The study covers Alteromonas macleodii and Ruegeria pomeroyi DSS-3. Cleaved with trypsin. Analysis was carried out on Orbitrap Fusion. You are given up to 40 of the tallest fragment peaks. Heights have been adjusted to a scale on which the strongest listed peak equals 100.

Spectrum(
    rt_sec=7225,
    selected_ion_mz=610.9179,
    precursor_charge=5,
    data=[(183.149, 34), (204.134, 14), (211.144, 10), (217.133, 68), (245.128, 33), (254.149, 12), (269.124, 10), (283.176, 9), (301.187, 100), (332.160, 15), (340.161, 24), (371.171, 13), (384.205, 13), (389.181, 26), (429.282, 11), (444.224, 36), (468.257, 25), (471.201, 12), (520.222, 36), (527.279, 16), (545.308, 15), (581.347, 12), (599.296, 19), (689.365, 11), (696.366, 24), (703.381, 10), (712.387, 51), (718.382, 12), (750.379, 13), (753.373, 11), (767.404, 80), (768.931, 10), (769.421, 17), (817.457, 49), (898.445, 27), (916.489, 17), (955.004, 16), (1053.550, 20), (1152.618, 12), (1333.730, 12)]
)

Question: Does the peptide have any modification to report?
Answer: No modifications to list.

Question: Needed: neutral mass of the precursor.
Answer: 3049.553 Da. Working: subtract the proton mass 1.00728 from the m/z, then multiply by 5.

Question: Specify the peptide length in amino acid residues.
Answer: Peptide length = 29 residues.

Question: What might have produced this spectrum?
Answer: ADIKPGNAMPFSGMPIGTIVHNIEMKPGK [0.99]

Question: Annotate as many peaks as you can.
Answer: internal PI-CO (183.15), y2 (204.13), internal PI (211.14), internal PF-CO (217.13), internal PF (245.13), b5-H2O++ (254.15), internal PGN (269.12), y3-H2O (283.18), y3 (301.19), internal PFS (332.16), internal PGNA (340.16), b8++ (384.21), internal PFSG (389.18), y4 (429.28), internal PGNAM (471.20), internal PFSGM (520.22), y9++ (527.28), y15+++ (545.31), y6 (689.37), b7 (696.37), y13-H2O++ (703.38), y13++ (712.39), y20+++ (718.38), b22+++ (750.38), b8 (767.40), y14++ (768.93), y15++ (817.46), b9 (898.45), y8 (916.49), y18++ (955.00), y9 (1053.55), y10 (1152.62)